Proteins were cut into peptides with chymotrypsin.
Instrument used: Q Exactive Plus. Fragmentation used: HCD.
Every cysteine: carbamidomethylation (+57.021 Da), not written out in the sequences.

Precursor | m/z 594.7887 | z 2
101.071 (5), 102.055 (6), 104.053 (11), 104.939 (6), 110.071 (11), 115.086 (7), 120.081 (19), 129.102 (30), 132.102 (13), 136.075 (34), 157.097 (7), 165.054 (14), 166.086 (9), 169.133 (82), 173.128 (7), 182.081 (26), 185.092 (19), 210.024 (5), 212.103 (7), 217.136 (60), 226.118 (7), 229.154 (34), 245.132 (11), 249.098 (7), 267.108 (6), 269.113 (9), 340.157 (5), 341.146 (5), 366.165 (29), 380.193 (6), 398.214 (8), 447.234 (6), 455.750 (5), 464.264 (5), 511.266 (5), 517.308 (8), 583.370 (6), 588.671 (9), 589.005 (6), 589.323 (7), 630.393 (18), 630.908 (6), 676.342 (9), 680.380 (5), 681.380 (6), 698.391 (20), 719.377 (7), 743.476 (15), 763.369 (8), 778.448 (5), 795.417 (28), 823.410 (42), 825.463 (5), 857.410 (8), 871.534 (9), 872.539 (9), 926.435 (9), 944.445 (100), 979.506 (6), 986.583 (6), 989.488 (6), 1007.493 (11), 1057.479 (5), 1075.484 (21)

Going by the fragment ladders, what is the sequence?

The precursor, m/z 594.7887 with charge state 2+, has neutral mass 1187.563 Da.

y ions in order from the C-terminus, measured from water plus a proton (19.018):
y1 182.081: +163.063 = Y
y2 269.113: +87.032 = S
y3 366.165: +97.052 = P
y(n) 857.410: +491.245 = a gap, not read here
y(n) 944.445: +87.035 = S
y(n) 1075.484: +131.039 = M
Gap from the last y ion to MH+: 113.09 = L/I

b series, N-terminal residue first, counted from a proton (1.007):
b2 245.132: +244.125 = possibly F + P, or L/I + M
b(n) 676.342: +431.210 = a gap, not read here
b(n) 823.410: +147.068 = F
b(n) 1007.493: +184.083 = possibly P + S
Gap between the last b ion and the whole peptide (MH+, less water): 163.07 = Y

From b 676.342, y 857.410 and the neutral mass: 344.17 = a gap, not read here

Result: LMS[gap 344.17]FPSY, incomplete where a mass is shown. L is written for L/I.

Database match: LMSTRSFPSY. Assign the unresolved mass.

344.17: TRS, 344.181 by calculation
Whole peptide: calculated 1187.564 Da, measured 1187.563.

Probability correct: 99%
Identified fragments:
104.053 immonium M
120.081 immonium F
136.075 immonium Y
157.097 internal-PS-CO
182.081 y1
185.092 internal-PS
217.136 a2
245.132 b2
269.113 y2
366.165 y3
676.342 b6
795.417 a7
823.410 b7
857.410 y7
926.435 y8-H2O
944.445 y8
979.506 a9
989.488 b9-H2O
1007.493 b9
1057.479 y9-H2O
1075.484 y9